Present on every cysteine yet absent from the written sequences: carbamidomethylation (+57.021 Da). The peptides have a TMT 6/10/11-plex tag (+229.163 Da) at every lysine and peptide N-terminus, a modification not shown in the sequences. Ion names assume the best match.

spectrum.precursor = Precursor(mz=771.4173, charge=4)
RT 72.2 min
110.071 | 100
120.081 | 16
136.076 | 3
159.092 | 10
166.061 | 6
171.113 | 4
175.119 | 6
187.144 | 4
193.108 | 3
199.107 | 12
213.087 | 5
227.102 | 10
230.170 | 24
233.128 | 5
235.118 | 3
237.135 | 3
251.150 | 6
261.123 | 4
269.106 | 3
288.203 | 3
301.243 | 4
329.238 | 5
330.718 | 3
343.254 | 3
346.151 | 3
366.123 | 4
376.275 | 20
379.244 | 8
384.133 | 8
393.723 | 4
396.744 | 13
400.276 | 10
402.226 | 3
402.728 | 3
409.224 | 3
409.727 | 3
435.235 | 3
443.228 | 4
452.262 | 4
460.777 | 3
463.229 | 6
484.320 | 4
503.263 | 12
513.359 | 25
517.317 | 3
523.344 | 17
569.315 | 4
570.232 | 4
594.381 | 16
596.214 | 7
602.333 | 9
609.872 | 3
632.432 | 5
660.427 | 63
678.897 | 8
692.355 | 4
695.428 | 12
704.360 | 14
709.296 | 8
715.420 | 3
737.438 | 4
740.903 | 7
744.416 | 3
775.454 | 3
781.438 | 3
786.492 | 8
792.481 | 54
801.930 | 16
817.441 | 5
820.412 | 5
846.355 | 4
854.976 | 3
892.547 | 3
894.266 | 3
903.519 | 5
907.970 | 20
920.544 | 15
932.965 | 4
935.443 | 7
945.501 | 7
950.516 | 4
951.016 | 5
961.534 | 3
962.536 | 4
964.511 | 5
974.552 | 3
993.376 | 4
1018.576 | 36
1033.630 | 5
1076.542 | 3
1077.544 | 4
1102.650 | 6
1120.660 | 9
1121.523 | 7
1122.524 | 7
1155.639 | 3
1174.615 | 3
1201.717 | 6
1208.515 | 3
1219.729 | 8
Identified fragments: y1 +K 376.275 | y2 +F 523.344 | y3 +A 594.381 | y4 +T 695.428 | y5 +P 792.481 | y5^2+ 396.744 | y7 +PE 1018.576 | y8 +H 1155.639 | y11^2+ +PDI 740.903 | b1 +V 329.238 | b2 +A 400.276 | b3 +L 513.359 | b4 +F 660.427 | b6 +PY 920.544 | b7 +L 1033.630 | b8 +S 1120.660 | b9 +V 1219.729 | b10^2+ +H 678.897 | b11^2+ +M 744.416 | b12^2+ +D 801.930 | b14^2+ +PD 907.970 | b15^2+ +I 964.511 | y5-NH3 775.454 | y6-H2O 903.519 | y6-H2O^2+ 452.262 | y8-H2O^2+ 569.315 | b8-H2O 1102.650 | b9-H2O 1201.717 | a1 301.243 | a4 632.432 | a6 892.547 | int(PT-CO) 171.113 | int(PT) 199.107 | int(DP) 213.087 | int(PE) 227.102 | int(PY-CO) 233.128 | int(HP) 235.118 | int(VH) 237.135 | int(IH) 251.150 | int(PY) 261.123 | int(HM) 269.106 | int(HMD) 384.133 | int(PDIH) 463.229 | Imm-H 110.071 | Imm-F 120.081 | Imm-Y 136.076 | cleaved tag 230.170
Peptide call: VALFPYLSVHMDPDIHPEPTAFK
How sure: 0.99
Mods: only the fixed ones; Formula: C140[13C]8H222N30[15N]2O37S; Precursor mass error: -0.1 ppm; Intensity explained: 71%; Cleavages seen: 19 of 22; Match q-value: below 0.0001; Source protein: 7-alpha-hydroxycholest-4-en-3-one 12-alpha-hydroxylase (Cyp8b1, O88962); Taxon: Mus musculus; Observed mass: 3081.640 Da; Order taken from the database: P5-Y6, P13-D14, P17-E18

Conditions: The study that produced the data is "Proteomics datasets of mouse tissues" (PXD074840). Organism(s): Mus musculus. Sample details: strain: C57BL/6N; sex: male and female mixed in TMT set. The proteins had been digested by trypsin. Fragment spectra were generated by HCD and measured on Orbitrap Exploris 240.